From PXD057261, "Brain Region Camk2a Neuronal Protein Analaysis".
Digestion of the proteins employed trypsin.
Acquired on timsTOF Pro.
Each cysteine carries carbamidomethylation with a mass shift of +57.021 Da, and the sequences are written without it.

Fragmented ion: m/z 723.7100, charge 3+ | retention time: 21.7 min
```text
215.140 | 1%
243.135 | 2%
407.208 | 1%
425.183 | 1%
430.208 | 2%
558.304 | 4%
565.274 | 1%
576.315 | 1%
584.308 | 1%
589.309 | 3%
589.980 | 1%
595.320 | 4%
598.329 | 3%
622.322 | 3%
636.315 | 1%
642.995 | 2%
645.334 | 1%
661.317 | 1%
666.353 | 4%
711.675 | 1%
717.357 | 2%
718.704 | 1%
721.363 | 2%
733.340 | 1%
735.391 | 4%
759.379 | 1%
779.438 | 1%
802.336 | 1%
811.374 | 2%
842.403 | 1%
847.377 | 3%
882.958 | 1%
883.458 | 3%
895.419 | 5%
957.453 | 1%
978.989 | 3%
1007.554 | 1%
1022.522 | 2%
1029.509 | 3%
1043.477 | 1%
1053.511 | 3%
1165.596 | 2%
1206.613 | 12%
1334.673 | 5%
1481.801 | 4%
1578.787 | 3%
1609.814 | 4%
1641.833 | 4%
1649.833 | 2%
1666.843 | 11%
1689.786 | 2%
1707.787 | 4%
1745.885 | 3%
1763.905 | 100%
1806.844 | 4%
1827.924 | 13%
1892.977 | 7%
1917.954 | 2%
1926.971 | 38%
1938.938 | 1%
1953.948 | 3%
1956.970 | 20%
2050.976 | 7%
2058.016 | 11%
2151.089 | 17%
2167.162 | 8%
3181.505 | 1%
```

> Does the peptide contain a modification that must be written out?
No modification to report.

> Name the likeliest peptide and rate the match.
ELYPGQFKPTICHYFIR, probability 99%

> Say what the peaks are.
1763.91 = y14, 1926.97 = y15, 1206.61 = y9, 1666.84 = y13, 895.42 = y6, 1481.80 = y11, 1609.81 = y12, 558.30 = int. PGQFK, 735.39 = y5, 1745.89 = y14-H2O, 598.33 = y4, 643.00 = y15+++, 1649.83 = y13-NH3, 430.21 = int. PGQF, 243.14 = b2, 215.14 = a2